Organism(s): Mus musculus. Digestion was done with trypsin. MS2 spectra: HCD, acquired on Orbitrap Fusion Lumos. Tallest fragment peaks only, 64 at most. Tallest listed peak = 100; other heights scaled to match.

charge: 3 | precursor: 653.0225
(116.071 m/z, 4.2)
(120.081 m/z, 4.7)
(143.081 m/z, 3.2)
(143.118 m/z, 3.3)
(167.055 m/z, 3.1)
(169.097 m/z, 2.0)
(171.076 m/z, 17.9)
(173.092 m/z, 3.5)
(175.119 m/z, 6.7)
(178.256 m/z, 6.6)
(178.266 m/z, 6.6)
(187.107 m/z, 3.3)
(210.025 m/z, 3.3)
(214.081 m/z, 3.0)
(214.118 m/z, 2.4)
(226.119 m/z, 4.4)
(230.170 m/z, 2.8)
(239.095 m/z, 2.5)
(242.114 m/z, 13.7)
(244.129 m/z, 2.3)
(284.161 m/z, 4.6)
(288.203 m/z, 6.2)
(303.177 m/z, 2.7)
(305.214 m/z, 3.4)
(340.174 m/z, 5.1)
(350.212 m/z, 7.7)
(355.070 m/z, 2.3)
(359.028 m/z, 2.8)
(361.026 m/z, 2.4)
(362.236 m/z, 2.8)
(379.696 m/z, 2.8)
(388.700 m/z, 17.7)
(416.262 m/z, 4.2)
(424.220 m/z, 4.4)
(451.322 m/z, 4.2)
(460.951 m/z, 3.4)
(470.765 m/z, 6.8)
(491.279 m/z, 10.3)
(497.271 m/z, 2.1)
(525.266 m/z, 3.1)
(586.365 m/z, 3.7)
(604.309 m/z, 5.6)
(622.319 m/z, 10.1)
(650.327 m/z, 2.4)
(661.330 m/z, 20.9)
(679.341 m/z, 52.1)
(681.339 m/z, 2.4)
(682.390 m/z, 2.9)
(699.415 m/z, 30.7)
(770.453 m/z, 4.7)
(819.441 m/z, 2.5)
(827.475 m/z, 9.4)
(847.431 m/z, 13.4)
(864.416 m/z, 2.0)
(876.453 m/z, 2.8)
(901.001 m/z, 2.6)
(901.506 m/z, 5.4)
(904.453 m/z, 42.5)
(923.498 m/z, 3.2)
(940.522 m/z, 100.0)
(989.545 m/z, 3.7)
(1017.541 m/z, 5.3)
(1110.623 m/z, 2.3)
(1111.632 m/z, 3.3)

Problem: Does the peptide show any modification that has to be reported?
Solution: Yes. Present: a TMTpro tag on the N-terminus, oxidation on P9 and oxidation on P12.

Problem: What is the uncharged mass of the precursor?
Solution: With 1.00728 as the proton mass, (m/z − 1.00728) × 3 = 1956.046 Da.

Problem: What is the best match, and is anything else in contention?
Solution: [TMTpro]-GEMGPAGIP[Oxidation]GAP[Oxidation]GLIGAR 90%

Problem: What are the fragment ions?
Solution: {"143.081": "internal P[Oxidation]G-CO", "169.097": "internal PA", "171.076": "internal P[Oxidation]G", "175.119": "y1", "226.119": "internal GPA", "242.114": "internal P[Oxidation]GA", "284.161": "internal GIP[Oxidation]", "303.177": "y3", "305.214": "whole tag", "350.212": "y7²⁺", "362.236": "b1", "416.262": "y4", "470.765": "y10²⁺", "491.279": "b2", "525.266": "internal P[Oxidation]GAP[Oxidation]GL", "586.365": "y6", "604.309": "b3-H2O", "622.319": "b3", "661.330": "b4-H2O", "679.341": "b4", "682.390": "y7-NH3", "699.415": "y7", "770.453": "y8", "819.441": "a6", "827.475": "y9", "847.431": "b6", "876.453": "a7", "904.453": "b7", "923.498": "y10-NH3", "940.522": "y10", "989.545": "a8", "1017.541": "b8", "1110.623": "y12"}

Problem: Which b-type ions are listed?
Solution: b1, b2, b3, b4, b6, b7 and b8.